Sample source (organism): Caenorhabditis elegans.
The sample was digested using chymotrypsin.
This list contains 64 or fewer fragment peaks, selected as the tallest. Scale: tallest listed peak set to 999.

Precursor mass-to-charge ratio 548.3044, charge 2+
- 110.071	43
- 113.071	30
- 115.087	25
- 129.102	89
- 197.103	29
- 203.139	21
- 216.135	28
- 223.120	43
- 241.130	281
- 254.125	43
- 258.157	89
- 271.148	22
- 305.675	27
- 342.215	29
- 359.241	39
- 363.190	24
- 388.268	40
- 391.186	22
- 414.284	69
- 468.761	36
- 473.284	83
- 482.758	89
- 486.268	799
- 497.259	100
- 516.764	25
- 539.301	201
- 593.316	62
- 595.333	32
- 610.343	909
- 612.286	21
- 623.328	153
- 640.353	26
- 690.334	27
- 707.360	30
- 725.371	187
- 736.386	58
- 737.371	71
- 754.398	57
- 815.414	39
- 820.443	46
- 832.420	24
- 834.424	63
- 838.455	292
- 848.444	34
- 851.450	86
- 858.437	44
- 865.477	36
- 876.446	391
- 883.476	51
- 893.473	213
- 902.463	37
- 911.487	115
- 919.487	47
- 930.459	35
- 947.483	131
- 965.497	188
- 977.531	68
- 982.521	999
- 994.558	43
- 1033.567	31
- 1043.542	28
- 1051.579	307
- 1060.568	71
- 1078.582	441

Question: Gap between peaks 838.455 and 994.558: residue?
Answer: The residue mass of arginine (R) is 156.101, which matches the gap of 156.103.

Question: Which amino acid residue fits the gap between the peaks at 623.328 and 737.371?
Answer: The separation is 114.043, consistent with asparagine (N) at residue mass 114.043.

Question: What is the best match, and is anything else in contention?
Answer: TRLDHNRAL - high, 99%

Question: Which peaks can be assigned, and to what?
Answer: 110.07 (imm. H), 203.14 (y2), 241.13 (b2-NH3), 258.16 (b2), 305.68 (y5++), 342.22 (y3-NH3), 359.24 (y3), 363.19 (y6++), 473.28 (y4), 482.76 (b8++), 486.27 (b4), 539.30 (p-H2O++), 593.32 (y5-NH3), 595.33 (a5), 610.34 (y5), 623.33 (b5), 707.36 (y6-H2O), 725.37 (y6), 737.37 (b6), 820.44 (y7-H2O), 838.46 (y7), 865.48 (a7), 876.45 (b7-NH3), 893.47 (b7), 947.48 (b8-NH3), 977.53 (y8-NH3), 994.56 (y8)

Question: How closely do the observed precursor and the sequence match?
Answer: Taking 548.3045 as the calculated m/z, the error equals -0.2 ppm.

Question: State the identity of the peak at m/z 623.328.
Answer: m/z 623.328 is b5: the first 5 residues (TRLDH), charge 1+.